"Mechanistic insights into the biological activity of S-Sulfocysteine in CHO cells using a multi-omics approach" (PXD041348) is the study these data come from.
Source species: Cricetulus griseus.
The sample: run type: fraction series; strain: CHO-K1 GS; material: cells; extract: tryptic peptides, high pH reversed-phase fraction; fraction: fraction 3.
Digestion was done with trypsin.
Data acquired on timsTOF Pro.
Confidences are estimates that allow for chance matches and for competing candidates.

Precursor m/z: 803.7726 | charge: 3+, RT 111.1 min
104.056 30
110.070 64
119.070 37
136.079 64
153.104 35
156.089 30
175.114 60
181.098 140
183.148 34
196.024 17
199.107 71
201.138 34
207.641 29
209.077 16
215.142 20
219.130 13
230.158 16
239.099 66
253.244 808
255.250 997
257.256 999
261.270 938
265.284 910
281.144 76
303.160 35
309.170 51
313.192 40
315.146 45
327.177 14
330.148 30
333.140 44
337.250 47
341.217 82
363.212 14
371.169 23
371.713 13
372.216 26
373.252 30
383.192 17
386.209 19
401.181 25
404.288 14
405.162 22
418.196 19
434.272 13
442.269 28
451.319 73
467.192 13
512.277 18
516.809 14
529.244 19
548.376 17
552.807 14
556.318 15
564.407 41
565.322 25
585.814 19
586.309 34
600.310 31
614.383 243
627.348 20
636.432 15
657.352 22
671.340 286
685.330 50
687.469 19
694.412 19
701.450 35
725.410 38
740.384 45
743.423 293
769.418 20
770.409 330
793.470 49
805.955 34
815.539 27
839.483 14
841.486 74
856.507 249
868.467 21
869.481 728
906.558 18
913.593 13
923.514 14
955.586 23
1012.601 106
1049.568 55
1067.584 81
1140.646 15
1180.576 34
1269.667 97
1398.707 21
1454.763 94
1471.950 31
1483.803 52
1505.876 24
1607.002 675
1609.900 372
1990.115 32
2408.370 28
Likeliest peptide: [TMTpro]-HNDVVPTMAQGVIEYK[TMTpro], highly likely, 85%; alternatively [TMTpro]-HNDVVPTMAQGVLEYK[TMTpro], less likely, 10%
These differ only by I and L, which have the same mass.
Modified residues: a TMTpro tag on the N-terminus and a TMTpro tag on K16
Theoretical neutral mass: 2408.3019 Da
Mass error: -2.5 ppm
Fragment ions (first sequence):
451.319,y1
614.383,y2
743.423,y3
372.216,y3 2+
856.507,y4
955.586,y5
1012.601,y6
1140.646,y7
442.269,b1
556.318,b2
671.340,b3
770.409,b4
869.481,b5
1067.584,b7
1269.667,b9
1454.763,b11
725.410,y3-H2O
363.212,y3-H2O 2+
839.483,y4-NH3
1049.568,b7-H2O
841.486,a5
330.148,PTM internal
529.244,PTMAQ internal
110.070,imm H